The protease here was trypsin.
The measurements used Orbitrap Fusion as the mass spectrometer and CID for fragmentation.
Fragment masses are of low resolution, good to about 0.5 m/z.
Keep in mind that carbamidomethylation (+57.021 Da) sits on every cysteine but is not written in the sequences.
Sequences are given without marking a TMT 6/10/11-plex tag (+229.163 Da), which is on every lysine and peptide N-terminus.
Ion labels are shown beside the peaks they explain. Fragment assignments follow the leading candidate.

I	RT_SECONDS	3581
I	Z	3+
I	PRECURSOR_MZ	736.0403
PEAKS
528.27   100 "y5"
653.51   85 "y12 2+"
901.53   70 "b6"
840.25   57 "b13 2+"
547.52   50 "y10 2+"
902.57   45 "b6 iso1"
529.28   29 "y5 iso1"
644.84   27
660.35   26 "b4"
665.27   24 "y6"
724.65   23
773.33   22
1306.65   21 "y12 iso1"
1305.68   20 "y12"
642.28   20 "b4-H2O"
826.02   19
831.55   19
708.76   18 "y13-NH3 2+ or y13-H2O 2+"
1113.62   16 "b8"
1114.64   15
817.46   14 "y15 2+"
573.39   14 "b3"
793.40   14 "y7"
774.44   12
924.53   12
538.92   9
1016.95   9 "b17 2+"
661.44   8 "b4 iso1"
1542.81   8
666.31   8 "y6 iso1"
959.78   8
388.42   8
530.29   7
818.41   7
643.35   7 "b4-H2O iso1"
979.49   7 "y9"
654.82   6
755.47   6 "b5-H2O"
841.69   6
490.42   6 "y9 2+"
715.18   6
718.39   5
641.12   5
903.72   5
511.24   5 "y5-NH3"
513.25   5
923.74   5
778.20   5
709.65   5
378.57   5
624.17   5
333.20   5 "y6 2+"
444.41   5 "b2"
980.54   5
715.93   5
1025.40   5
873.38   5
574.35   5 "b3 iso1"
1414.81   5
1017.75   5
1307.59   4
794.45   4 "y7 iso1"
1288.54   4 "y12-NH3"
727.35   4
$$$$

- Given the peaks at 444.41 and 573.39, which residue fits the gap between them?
  The step is 128.98; glutamate (E) has residue mass 129.04 and matches it.

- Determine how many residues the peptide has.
  The peptide has 18 residues.

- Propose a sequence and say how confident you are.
  TLESIQPDNGEQHPAANR
Estimated confidence: 99%

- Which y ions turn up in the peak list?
  y5, y6, y7, y9, y10, y12 and y15.

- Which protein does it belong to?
  Uncharacterized protein (PAPYR_10154, A0ABQ8U6N1), residues 10 to 27.

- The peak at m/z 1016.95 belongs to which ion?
  m/z 1016.95 is due to b17 2+, that is, the first 17 residues (TLESIQPDNGEQHPAAN), charge 2+.